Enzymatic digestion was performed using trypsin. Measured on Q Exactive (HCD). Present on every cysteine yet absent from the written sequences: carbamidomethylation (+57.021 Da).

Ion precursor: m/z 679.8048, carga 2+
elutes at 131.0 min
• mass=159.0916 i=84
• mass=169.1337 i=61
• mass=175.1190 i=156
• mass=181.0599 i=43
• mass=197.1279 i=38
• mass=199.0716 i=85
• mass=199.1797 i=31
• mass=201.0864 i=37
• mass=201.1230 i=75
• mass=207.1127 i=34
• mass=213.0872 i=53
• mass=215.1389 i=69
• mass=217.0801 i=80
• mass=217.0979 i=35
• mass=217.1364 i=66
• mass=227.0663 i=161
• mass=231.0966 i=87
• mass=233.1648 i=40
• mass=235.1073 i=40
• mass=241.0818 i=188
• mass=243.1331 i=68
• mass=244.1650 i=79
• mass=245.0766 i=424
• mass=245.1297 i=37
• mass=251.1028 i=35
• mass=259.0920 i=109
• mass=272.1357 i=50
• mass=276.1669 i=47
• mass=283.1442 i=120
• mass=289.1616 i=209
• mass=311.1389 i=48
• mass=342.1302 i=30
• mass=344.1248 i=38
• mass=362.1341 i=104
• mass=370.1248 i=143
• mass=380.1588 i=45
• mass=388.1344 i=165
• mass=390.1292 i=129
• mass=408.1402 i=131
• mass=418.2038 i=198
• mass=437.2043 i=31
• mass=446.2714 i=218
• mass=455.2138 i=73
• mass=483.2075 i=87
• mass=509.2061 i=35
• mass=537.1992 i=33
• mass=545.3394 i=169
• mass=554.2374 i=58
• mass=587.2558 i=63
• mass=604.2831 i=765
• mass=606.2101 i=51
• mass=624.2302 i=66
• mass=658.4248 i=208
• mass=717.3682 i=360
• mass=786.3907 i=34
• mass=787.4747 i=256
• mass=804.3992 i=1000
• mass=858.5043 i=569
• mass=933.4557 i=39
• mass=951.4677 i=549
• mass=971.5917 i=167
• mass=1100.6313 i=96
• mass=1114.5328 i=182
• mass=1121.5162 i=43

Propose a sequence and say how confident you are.
EDYFSIWENR
Probability: 0.99

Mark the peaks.
804.3992  y6
604.2831  y4
951.4677  y7
245.0766  b2
717.3682  y5
289.1616  y2
418.2038  y3
1114.5328  y8
227.0663  b2-H2O
175.1190  y1
408.1402  b3
390.1292  b3-H2O
283.1442  internal-YF-CO
159.0916  imm(W)
217.0801  a2
201.1230  internal-SI
624.2302  b5-H2O
587.2558  y4-NH3
272.1357  y2-NH3
311.1389  internal-YF
235.1073  internal-FS
933.4557  y7-H2O
217.0979  internal-FS-H2O
207.1127  internal-FS-CO
786.3907  y6-H2O
537.1992  b4-H2O

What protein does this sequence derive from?
Uncharacterized protein (aq_644, O66885), residues 20 to 29.